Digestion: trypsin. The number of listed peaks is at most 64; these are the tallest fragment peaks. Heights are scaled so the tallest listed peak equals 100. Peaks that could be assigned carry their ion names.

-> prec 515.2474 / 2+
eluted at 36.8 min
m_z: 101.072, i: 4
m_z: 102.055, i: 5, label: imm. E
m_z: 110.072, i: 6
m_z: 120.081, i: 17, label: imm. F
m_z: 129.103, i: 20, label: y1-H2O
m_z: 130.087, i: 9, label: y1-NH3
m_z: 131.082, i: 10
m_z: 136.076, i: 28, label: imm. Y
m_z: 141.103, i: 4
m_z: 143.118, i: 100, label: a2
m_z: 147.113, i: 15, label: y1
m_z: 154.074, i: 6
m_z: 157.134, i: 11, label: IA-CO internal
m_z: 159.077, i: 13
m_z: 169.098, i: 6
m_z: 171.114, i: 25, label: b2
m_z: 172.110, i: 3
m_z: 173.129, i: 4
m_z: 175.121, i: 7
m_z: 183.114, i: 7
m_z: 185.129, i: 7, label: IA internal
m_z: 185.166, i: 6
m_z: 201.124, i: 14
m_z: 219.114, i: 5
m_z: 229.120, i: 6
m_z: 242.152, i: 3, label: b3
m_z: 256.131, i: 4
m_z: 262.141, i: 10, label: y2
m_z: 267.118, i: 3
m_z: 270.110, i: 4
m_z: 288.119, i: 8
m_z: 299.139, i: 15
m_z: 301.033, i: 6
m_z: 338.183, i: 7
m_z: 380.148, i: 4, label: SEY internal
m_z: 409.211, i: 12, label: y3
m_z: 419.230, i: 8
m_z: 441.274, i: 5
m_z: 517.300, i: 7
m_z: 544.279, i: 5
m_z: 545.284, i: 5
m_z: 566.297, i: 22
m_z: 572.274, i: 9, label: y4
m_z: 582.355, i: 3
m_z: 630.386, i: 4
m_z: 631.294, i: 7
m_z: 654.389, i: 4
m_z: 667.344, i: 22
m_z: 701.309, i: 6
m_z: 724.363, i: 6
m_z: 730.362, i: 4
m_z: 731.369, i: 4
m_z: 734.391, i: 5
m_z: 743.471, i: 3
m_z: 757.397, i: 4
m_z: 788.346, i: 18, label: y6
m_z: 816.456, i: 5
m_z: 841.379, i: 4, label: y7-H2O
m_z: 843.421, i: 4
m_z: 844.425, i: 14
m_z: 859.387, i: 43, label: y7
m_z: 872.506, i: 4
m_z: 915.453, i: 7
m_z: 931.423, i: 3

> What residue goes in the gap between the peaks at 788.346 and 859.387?
The difference is 71.041, which corresponds to alanine (A), residue mass 71.037.

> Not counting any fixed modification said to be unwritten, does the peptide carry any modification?
No, none.

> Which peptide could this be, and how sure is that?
{"GIASEYFDK": "secure"}
Likely co-fragmented peptide: SAELIGEAIK/2 at m/z 515.79, with 159.077 is b2, 288.119 is b3, 517.300 is y5, 630.386 is y6, 743.471 is y7, 872.506 is y8